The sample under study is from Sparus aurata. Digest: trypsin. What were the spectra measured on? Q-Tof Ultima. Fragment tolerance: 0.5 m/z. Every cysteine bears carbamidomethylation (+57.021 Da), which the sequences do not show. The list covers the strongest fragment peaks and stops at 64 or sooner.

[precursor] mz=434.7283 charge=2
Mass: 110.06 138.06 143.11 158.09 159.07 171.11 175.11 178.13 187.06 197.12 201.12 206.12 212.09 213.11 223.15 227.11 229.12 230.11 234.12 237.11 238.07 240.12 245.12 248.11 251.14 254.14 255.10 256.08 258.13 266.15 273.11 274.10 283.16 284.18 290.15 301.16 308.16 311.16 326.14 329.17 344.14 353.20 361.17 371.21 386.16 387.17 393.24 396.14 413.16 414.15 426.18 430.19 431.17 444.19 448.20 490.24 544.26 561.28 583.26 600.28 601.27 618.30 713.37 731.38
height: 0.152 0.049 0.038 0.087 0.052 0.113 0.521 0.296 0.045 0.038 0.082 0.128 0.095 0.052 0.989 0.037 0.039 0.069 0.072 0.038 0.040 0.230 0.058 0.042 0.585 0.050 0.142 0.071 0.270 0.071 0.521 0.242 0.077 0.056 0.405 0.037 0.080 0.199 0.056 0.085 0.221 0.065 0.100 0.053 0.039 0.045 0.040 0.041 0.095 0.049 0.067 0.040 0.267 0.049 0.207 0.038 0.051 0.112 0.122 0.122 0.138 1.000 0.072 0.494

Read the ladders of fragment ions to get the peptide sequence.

The neutral mass of the precursor (m/z 434.7283, 2+) is 867.442 Da.

y series, read from the C-terminus, beginning at water plus a proton (19.018):
y1 175.11: +156.09 = R
y2 290.15: +115.04 = D
y3 361.17: +71.02 = A
y4 448.20: +87.03 = S
y5 561.28: +113.08 = L/I
y6 618.30: +57.02 = G
y7 731.38: +113.08 = L/I
Beyond the last y ion, up to the whole peptide (MH+): 137.07 = H

b ions, from the N-terminus, starting at a proton (1.007):
b2 251.14: +250.13 = possibly H + L/I, or S + Y
b3 308.16: +57.02 = G

Match: HLGISADR, calculated mass 867.456 Da. Note that the steps do not separate L from I.

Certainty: firm, 99%
Fragment ions: 158.09 is y1-NH3, 175.11 is y1, 223.15 is a2, 251.14 is b2, 273.11 is y2-NH3, 290.15 is y2, 308.16 is b3, 344.14 is y3-NH3, 361.17 is y3, 393.24 is a4, 430.19 is y4-H2O, 431.17 is y4-NH3, 448.20 is y4, 490.24 is b5-H2O, 544.26 is y5-NH3, 561.28 is y5, 600.28 is y6-H2O, 601.27 is y6-NH3, 618.30 is y6, 713.37 is y7-H2O, 731.38 is y7